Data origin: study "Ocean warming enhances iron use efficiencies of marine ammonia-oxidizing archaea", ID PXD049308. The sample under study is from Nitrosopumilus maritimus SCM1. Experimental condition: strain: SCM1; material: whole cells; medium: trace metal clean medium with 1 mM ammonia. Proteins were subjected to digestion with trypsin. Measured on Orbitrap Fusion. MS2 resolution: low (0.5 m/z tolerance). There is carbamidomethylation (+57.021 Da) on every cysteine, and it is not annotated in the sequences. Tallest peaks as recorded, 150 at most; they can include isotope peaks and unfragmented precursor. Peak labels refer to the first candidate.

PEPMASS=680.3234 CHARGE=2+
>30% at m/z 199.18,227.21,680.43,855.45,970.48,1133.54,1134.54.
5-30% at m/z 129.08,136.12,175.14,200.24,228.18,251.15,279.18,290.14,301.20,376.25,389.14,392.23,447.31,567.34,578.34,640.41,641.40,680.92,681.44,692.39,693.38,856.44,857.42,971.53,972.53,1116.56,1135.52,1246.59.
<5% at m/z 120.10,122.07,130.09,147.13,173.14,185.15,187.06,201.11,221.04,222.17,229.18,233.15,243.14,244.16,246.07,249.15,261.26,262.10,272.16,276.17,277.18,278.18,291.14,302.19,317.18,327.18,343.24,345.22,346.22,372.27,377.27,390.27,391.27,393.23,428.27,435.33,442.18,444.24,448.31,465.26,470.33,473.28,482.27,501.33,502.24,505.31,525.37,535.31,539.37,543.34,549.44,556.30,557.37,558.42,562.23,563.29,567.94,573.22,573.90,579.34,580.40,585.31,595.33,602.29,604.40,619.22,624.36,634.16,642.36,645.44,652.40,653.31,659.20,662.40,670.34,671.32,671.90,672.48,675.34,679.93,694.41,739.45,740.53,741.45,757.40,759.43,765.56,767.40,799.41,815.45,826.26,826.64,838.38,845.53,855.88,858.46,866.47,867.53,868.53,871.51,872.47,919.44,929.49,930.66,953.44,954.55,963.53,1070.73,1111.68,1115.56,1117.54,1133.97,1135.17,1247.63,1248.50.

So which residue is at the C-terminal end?
That is arginine (R).

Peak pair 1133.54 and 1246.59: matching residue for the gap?
For a gap of 113.05, the match is leucine or isoleucine (L/I), with residue mass 113.08.

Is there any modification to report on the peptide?
The answer is no.

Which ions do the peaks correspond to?
175.14,y1
376.25,y3
447.31,y4
578.34,y5
692.39,y6
855.45,y7
970.48,y8
1133.54,y9
1246.59,y10
227.21,b2
505.31,b4
272.16,y2-17
675.34,y6-17
838.38,y7-17
953.44,y8-17
1115.56,y9-18
372.27,b3-18
199.18,a2
640.41,a5
136.12,imm(Y)
448.31,y4 M+1
579.34,y5 M+1
693.38,y6 M+1
971.53,y8 M+1
1247.63,y10 M+1

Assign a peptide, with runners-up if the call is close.
* IIYDYNMASNR (prob. 99%)

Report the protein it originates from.
Zinc/iron-chelating domain-containing protein (Nmar_0357, A9A469), residues 212 to 222.

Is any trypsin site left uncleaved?
No.

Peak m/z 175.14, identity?
The annotation at m/z 175.14 is y1, which stands for the last residue (R), charge 1+.

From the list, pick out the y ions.
y1, y3, y4, y5, y6, y7, y8, y9 and y10.